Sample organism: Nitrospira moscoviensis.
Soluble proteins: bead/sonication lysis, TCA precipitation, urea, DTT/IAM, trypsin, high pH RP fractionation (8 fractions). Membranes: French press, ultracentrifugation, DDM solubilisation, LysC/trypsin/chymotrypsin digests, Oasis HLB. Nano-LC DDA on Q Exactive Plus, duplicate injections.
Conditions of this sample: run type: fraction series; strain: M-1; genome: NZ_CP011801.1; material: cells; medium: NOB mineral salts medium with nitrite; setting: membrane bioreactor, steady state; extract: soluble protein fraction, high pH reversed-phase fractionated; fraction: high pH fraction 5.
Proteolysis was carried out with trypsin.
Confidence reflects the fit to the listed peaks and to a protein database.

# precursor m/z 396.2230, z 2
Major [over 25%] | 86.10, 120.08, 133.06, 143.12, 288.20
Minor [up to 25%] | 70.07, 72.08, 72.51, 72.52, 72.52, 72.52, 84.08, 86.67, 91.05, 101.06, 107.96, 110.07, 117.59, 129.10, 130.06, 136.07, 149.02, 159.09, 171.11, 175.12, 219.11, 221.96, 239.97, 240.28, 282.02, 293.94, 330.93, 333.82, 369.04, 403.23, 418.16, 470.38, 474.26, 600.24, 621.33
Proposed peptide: GLFADIR
Estimated probability: 99%
Other possibilities: nothing close
Theoretical neutral mass: 790.4337 Da
Precursor error: -2.9 ppm
Share of listed intensity explained: 52%
Source protein: General secretion pathway protein F (gspF, A0A0K2GC48)
Location: 108-114
Species: Nitrospira moscoviensis
Observed mass: 790.431 Da
Stretches of unproven order: G1-L2
Peak assignments: 86.10 (L/I immonium), 120.08 (F immonium), 143.12 (a2+), 171.11 (b2+), 175.12 (y1+), 219.11 (int(FA)), 288.20 (y2+), 403.23 (y3+), 474.26 (y4+), 621.33 (y5+)